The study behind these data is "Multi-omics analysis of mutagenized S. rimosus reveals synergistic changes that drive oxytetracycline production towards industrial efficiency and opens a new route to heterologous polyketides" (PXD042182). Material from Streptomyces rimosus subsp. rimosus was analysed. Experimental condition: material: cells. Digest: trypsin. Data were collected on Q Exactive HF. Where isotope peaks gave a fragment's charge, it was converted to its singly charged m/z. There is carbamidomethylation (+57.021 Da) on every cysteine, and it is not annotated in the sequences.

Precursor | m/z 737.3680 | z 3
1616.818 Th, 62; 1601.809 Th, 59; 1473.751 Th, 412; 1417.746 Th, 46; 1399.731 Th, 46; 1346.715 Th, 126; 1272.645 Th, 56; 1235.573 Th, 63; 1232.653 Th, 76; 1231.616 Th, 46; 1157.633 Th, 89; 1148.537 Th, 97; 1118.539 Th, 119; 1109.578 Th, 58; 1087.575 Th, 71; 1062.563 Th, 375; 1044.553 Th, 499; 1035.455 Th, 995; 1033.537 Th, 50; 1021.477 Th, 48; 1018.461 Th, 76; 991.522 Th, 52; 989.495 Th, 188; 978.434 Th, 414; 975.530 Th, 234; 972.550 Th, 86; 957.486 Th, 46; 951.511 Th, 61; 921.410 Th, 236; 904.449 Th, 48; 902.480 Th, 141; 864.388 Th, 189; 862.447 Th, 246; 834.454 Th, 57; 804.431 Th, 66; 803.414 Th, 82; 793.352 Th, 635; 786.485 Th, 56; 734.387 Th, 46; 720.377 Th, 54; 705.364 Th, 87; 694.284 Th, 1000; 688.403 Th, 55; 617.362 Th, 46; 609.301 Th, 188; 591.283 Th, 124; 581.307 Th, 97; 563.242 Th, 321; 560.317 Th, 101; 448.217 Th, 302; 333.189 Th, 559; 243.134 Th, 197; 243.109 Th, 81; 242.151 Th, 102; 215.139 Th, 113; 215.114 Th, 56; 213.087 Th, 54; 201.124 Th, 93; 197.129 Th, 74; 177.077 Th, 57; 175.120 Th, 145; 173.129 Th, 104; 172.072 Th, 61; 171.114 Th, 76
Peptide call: AAVETHPGVLSLGGGAVMDDGTR - 0.99
PTMs: none
Chemical formula: C92H152N28O33S
Calculated mass: 2209.0797 Da
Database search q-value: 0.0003
From protein: Shikimate kinase (aroK, A0ABY3ZAC2)
Location: 68-90
Protein's organism: Streptomyces rimosus
Neutral mass: 2209.082 Da
Order not shown by the fragments: A1-V3, E4-H6, P7-V9, G21-T22
Explained peaks: 171.114 (int. AV); 172.072 (int. GGG); 173.129 (int. LS-CO); 175.120 (y_1); 201.124 (int. LS); 242.151 (b_3); 243.109 (int. GGGA); 333.189 (y_3); 448.217 (y_4); 563.242 (y_5); 581.307 (a_6); 609.301 (b_6); 694.284 (y_6); 793.352 (y_7); 834.454 (a_9); 862.447 (b_9); 864.388 (y_8); 921.410 (y_9); 975.530 (b_10); 978.434 (y_10); 1035.455 (y_11); 1044.553 (b_11-H2O); 1062.563 (b_11); 1148.537 (y_12); 1157.633 (b_12-H2O); 1235.573 (y_13); 1346.715 (b_15); 1399.731 (b_16-H2O); 1417.746 (b_16); 1601.809 (y_17)